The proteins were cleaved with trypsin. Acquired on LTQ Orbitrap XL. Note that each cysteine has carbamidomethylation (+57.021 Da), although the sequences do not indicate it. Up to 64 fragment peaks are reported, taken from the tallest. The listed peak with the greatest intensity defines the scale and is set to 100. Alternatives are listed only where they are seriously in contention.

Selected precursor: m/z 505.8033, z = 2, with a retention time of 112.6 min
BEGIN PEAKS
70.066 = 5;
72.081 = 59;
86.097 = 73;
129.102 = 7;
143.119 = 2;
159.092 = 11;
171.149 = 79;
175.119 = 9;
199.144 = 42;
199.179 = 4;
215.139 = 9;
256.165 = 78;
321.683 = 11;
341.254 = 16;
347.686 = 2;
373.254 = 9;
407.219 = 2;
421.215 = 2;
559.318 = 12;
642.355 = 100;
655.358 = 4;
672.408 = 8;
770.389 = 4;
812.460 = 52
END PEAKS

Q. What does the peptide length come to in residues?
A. 10 residues in total.

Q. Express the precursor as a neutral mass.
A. 1009.592 Da. Working: subtract the proton mass 1.00728 from the m/z, then multiply by 2.

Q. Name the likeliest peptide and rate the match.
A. VVGLPGDVVR (prob. 98%)

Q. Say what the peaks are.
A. 70.066 [immonium P], 72.081 [immonium V], 86.097 [immonium L/I], 171.149 [a2], 175.119 [y1], 199.144 [b2], 256.165 [b3], 321.683 [y6^2], 373.254 [y3], 642.355 [y6], 812.460 [y8]